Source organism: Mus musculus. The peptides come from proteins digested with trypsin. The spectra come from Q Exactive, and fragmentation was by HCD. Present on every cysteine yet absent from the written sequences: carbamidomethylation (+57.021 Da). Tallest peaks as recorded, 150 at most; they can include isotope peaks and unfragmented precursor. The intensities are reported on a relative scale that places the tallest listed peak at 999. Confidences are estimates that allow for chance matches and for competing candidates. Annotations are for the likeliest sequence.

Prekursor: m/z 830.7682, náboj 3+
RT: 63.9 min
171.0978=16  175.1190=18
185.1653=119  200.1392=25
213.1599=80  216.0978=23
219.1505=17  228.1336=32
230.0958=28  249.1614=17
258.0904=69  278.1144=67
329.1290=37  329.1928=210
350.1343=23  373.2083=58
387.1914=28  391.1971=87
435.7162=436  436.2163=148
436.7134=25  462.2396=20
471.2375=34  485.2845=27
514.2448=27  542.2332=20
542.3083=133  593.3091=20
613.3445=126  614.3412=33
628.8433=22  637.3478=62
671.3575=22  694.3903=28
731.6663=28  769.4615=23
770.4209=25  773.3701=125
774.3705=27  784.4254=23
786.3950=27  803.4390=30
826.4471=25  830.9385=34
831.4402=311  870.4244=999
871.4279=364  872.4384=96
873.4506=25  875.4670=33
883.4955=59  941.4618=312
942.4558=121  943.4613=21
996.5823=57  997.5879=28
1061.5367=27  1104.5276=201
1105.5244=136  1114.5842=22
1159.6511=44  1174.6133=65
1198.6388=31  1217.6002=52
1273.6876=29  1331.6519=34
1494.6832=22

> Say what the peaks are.
y_1 +R = 175.1190 | y_3 +PG = 329.1928 | y_5 +GV = 485.2845 | y_6 +G = 542.3083 | y_7 +A = 613.3445 | y_8 +C = 773.3701 | y_8++ = 387.1914 | y_9 +P = 870.4244 | y_9++ = 435.7162 | y_10 +A = 941.4618 | y_10++ = 471.2375 | y_11 +Y = 1104.5276 | y_12 +L = 1217.6002 | y_13 +N = 1331.6519 | b_2 +IV = 213.1599 | b_7 = 769.4615 | b_8 +N = 883.4955 | b_9 +I = 996.5823 | b_10 +Y = 1159.6511 | b_11 +N = 1273.6876 | b_11++ = 637.3478 | b_11-NH3++ = 628.8433 | a_2 = 185.1653 | int LN-CO = 200.1392 | int LN = 228.1336 | int PC-CO = 230.0958 | int PC = 258.0904 | int YN = 278.1144 | int APC = 329.1290 | int NIY = 391.1971 | y_9++ iso1 = 436.2163 | y_8 iso1 = 774.3705 | y_9 iso1 = 871.4279 | y_9 iso2 = 872.4384 | b_9 iso1 = 997.5879 | y_11 iso1 = 1105.5244

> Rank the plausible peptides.
1) IVGK[+114.0429]SGLNIYNLYAPCAGGVPGR [very strong, 99%]